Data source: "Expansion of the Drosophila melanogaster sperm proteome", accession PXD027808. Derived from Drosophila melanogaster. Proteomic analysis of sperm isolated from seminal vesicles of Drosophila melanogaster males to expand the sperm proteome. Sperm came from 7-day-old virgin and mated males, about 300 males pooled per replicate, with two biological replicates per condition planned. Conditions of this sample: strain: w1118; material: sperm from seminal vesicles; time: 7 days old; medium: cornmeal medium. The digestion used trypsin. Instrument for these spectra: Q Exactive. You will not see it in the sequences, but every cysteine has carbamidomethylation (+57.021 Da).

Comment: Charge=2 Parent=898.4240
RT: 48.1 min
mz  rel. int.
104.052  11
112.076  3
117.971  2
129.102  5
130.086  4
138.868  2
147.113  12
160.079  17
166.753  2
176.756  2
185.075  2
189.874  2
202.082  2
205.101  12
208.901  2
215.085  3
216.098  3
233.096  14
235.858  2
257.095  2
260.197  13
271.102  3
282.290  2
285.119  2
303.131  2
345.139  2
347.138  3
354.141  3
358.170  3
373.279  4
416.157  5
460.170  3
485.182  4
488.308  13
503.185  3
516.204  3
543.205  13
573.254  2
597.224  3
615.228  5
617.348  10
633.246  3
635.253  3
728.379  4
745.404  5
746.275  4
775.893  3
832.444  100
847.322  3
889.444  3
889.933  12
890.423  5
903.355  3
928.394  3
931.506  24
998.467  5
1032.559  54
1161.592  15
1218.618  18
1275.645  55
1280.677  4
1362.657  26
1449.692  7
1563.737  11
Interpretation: MTGGSSGGETVSQEDIIK, probability 99%
Modifications: none
Formula: C72H122N20O31S
Theoretical neutral mass: 1794.8306 Da
Error: +1.6 ppm
Organism: Drosophila melanogaster
Matched peaks:
imm. M 104.052
y1-H2O 129.102
y1-NH3 130.086
y1 147.113
GGS internal 202.082
a2 205.101
b2-H2O 215.085
SQ internal 216.098
b2 233.096
y2 260.197
TGGS internal 303.131
SQE internal 345.139
b4 347.138
y3 373.279
b5-H2O 416.157
SQED internal 460.170
y4 488.308
b6-H2O 503.185
y5 617.348
b8 635.253
y6-NH3 728.379
y6 745.404
b9-H2O 746.275
y7 832.444
b10-H2O 847.322
y8 931.506
y9 1032.559
y10 1161.592
y11 1218.618
y12 1275.645
y13 1362.657
y14 1449.692
y16 1563.737